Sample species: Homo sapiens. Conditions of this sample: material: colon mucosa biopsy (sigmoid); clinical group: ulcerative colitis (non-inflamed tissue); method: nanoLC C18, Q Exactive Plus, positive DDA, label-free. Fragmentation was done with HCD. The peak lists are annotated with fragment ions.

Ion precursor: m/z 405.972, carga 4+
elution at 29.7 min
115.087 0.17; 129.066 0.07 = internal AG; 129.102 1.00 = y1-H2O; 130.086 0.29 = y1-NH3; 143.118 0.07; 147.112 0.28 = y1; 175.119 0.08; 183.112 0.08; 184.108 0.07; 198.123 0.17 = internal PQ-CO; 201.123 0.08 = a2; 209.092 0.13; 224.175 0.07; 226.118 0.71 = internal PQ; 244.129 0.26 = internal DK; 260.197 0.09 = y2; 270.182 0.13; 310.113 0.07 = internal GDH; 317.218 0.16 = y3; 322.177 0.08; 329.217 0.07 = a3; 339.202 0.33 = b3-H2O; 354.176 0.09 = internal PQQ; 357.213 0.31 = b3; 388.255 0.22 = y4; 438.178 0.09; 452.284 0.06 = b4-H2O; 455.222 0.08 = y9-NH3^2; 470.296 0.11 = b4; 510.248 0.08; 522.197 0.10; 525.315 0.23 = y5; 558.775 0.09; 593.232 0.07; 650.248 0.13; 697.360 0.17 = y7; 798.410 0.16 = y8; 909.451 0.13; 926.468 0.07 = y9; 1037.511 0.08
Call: LDKLPQQTGDHAGIK, 99%
Calculated monoisotopic mass: 1619.8631 Da; Species: Homo sapiens; Neutral mass: 1619.859 Da; Order taken from the database: L1-K3, P5-Q6, G9-D10